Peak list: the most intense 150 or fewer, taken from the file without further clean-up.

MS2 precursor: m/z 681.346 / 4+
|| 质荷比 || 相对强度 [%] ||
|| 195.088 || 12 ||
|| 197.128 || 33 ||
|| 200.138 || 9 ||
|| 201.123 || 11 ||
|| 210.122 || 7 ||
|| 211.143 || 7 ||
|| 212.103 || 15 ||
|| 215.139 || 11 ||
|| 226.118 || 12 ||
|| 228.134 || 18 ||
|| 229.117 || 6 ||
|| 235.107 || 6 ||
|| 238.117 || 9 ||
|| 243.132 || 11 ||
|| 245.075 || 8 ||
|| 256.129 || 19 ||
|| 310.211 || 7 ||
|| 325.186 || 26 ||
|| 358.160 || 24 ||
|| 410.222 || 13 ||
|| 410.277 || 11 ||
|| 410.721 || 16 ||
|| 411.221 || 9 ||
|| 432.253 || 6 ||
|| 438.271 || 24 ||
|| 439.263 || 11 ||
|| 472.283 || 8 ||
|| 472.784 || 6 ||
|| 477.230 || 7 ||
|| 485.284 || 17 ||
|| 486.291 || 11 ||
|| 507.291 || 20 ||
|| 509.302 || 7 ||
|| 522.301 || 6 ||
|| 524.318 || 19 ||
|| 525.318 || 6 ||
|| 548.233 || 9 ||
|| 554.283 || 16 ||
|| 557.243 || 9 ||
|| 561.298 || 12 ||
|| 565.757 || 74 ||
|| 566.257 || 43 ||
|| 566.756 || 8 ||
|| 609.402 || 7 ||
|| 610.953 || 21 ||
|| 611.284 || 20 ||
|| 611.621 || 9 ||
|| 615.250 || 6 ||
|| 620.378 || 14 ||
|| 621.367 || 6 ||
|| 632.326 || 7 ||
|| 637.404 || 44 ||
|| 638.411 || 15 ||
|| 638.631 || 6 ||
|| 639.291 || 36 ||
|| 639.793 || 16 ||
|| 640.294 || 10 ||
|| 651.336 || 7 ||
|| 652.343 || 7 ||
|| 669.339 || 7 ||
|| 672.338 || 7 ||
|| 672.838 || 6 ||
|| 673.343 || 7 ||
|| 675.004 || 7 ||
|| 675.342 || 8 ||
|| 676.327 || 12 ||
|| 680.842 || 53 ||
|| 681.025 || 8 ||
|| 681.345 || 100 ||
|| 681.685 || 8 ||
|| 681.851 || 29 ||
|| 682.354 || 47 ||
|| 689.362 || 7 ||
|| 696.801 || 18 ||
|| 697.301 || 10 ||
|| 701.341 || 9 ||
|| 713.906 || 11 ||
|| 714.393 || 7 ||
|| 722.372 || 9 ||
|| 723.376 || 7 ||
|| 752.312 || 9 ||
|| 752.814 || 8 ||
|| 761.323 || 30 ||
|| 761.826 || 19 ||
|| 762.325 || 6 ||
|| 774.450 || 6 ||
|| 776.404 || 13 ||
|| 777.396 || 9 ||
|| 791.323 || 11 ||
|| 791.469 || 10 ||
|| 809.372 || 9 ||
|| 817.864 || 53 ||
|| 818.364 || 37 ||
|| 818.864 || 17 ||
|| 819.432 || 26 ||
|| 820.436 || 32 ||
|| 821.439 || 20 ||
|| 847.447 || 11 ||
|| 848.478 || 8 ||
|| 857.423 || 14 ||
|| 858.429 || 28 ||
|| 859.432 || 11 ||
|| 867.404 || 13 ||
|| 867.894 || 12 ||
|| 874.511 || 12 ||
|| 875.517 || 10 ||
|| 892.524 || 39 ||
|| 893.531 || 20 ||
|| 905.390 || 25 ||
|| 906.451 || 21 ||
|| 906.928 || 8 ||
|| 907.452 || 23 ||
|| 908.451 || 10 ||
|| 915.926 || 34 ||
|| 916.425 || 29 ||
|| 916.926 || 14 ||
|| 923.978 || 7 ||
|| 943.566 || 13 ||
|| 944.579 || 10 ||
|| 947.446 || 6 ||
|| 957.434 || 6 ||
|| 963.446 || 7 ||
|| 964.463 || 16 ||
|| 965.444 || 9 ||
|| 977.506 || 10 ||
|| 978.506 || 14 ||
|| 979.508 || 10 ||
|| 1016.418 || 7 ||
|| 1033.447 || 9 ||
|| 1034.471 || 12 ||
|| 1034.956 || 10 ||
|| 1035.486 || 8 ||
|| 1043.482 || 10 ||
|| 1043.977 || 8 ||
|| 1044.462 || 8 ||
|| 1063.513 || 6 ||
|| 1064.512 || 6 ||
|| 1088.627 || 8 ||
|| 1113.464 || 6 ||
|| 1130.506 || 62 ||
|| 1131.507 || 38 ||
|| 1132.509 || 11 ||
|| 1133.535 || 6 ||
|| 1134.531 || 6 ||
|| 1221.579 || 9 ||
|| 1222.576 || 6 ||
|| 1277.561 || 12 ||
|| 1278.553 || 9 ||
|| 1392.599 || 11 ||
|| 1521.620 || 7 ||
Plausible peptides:
- KAPLNIPGTPVLEDFPQNDDEKER (prob. 99%)
Elemental formula: C119H188N32O41 | Neutral mass: 2721.355 Da
Peak annotations: y3 = 432.253 | y4 = 561.298 | y5 = 676.327 | y5+++ = 226.118 | y7 = 905.390 | y8 = 1033.447 | y9 = 1130.506 | y9++ = 565.757 | y10 = 1277.561 | y10++ = 639.291 | y11 = 1392.599 | y11++ = 696.801 | y12 = 1521.620 | y12++ = 761.323 | y13++ = 817.864 | y14++ = 867.404 | y15++ = 915.926 | y15+++ = 610.953 | y18++ = 1043.482 | b2 = 200.138 | b4 = 410.277 | b5 = 524.318 | b6 = 637.404 | b8 = 791.469 | b9 = 892.524 | b11 = 1088.627 | y8-NH3 = 1016.418 | y9-NH3 = 1113.464 | y9-NH3++ = 557.243 | y12-H2O++ = 752.312 | y15-H2O++ = 906.928 | y16-H2O++ = 957.434 | y18-H2O++ = 1034.471 | y18-NH3++ = 1034.956 | b4-NH3++ = 197.128 | b5-NH3 = 507.291 | b6-NH3 = 620.378 | b8-NH3 = 774.450 | b9-H2O = 874.511 | b14-H2O++ = 714.393 | a6 = 609.402 | p++++ = 681.345 | internal-PL = 211.143 | internal-LE-CO = 215.139 | internal-LN = 228.134 | internal-PGT-H2O = 238.117 | internal-LE = 243.132 | internal-ED = 245.075 | internal-PGT = 256.129 | internal-PVL = 310.211 | internal-PLN = 325.186 | internal-LED = 358.160 | internal-PLNI = 438.271 | internal-PVLED = 554.283 | b5 13C = 525.318 | y9++ 13C = 566.257 | y9++ 13C2 = 566.756 | y15+++ 13C = 611.284 | y15+++ 13C2 = 611.621 | b6 13C = 638.411 | y10++ 13C = 639.793 | y10++ 13C2 = 640.294 | y11++ 13C = 697.301 | y12-H2O++ 13C = 752.814 | y12++ 13C = 761.826 | y12++ 13C2 = 762.325 | y13++ 13C = 818.364 | y13++ 13C2 = 818.864 | b9-H2O 13C = 875.517 | b9 13C = 893.531 | y15++ 13C = 916.425 | y15++ 13C2 = 916.926 | y18++ 13C = 1043.977 | y9 13C = 1131.507 | y9 13C2 = 1132.509
Probable co-eluting peptide: IDSQRDFTVASPAEFVTR, 3+, precursor 680.34. Ions: b2 = 229.117 | y4 = 522.301 | y7 = 819.432 | b8 = 963.446 | y9 = 977.506

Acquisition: The specimen is from Homo sapiens. Conditions of this sample: strain: HEK293; material: cell lysate; extract: GFP-Trap affinity pull-down. Digestion: trypsin. Mass spectrometer: Q Exactive HF-X. Fragmentation method: HCD.